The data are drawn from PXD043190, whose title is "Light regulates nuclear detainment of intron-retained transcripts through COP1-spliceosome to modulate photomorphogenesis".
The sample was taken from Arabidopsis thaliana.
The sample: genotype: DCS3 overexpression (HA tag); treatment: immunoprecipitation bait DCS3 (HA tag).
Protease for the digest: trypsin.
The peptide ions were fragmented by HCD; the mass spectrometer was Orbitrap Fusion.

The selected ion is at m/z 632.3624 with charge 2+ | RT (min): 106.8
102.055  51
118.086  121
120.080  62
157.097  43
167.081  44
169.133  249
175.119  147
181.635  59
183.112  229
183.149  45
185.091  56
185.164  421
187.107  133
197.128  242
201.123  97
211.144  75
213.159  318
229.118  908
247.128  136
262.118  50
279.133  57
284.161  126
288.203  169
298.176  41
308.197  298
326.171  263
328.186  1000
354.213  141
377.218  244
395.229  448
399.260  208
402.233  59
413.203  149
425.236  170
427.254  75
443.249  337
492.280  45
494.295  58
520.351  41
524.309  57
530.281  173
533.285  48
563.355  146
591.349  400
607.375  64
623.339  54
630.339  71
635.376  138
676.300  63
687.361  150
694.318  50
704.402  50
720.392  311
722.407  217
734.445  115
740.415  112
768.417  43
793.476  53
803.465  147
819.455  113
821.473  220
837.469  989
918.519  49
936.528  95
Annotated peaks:
328.19 → b3
837.47 → y8
229.12 → y2-18
395.23 → int(PPLS)
185.16 → a2
591.35 → int(PPLSPV)
443.25 → y4
213.16 → b2
308.20 → int(PPL)
326.17 → int(PVE)
169.13 → int(VP-28)
197.13 → int(VP)
183.11 → int(LS-18)
821.47 → b8
722.41 → y7-18
399.26 → a4
530.28 → y5
425.24 → y4-18
413.20 → int(SPVE)
803.47 → b8-18
247.13 → y2
284.16 → int(SPV)
118.09 → y1
734.45 → b7
819.46 → y8-18
740.42 → y7
201.12 → int(LS)
936.53 → y9
211.14 → int(PL)
427.25 → b4
494.30 → int(PLSPV)
524.31 → b5
185.09 → int(SP)
623.34 → int(PLSPVE)
793.48 → a8
102.06 → imm. E
918.52 → b9
183.15 → int(PL-28)
492.28 → int(PPLSP)
167.08 → int(SP-18)
157.10 → int(SP-28)
298.18 → int(PLS)
Suggested sequence: LVDVPPLSPVEV (confidence 0.99)
Modifications: none | Chemical formula: C59H98N12O18 | Explained intensity: 80% | Organism: Arabidopsis thaliana | Observed mass: 1262.710 Da